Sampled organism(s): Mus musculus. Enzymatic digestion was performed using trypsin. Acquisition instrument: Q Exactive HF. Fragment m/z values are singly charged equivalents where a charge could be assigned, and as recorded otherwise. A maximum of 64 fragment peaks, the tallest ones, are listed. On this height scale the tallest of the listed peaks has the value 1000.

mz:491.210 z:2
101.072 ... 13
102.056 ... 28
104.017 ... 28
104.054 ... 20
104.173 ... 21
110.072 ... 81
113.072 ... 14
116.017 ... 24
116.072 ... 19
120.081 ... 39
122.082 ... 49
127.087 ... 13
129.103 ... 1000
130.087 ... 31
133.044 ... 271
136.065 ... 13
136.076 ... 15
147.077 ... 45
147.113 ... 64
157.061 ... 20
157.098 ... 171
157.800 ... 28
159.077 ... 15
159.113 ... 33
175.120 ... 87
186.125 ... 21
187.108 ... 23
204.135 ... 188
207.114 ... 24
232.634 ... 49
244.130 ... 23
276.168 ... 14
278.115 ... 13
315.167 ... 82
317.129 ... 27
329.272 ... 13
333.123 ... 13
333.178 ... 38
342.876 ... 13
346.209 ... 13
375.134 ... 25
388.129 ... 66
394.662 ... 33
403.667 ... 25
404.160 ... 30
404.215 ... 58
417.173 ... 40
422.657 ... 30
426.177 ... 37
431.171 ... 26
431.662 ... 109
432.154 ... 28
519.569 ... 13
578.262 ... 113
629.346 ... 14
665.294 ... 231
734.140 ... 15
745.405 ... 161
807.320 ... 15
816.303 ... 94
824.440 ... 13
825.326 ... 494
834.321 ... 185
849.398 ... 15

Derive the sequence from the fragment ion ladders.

Precursor: m/z 491.210; charge: 2+; neutral mass: 980.405 Da.

Here is the y series, read from the C-terminus and starting from water plus a proton (19.018):
y1 147.113: +128.095 = K
y2 204.135: +57.022 = G
y3 333.178: +129.043 = E
y4 404.215: +71.037 = A
y ion 578.262: +174.047 = possibly S + S
y ion 665.294: +87.032 = S
y ion 825.326: +160.032 = C(+57.02)
Subtracting the last y ion from MH+: 156.09 = a gap consistent with R, or G + V

In the b series, reading runs from the N-terminus and begins at a proton (1.007):
b ion 157.098: +156.091 = a gap consistent with R, or G + V
b ion 317.129: +160.031 = C(+57.02)
b ion 404.160: +87.031 = S

From these steps alone: [gap 156.091]C(cam)S[gap 174.047]AEGK.

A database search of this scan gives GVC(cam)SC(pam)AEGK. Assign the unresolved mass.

The gap of 156.091 is GV, calculated 156.090.
The gap of 174.047 is C(pam), calculated 174.046.
Whole peptide: calculated 980.406 Da, measured 980.405.

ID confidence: 90%
Annotated peaks: 129.103 a2 | 825.326 y7 | 133.044 imm C(cam) | 665.294 y6 | 204.135 y2 | 157.098 b2 | 578.262 y5 | 315.167 y3-H2O | 147.113 y1 | 404.215 y4 | 333.178 y3 | 130.087 y1-NH3 | 404.160 b4 | 102.056 imm E | 432.154 int C(pam)AEG | 317.129 b3 | 375.134 int C(pam)AE | 187.108 y2-NH3 | 186.125 y2-H2O | 807.320 y7-H2O | 333.123 int SC(pam)A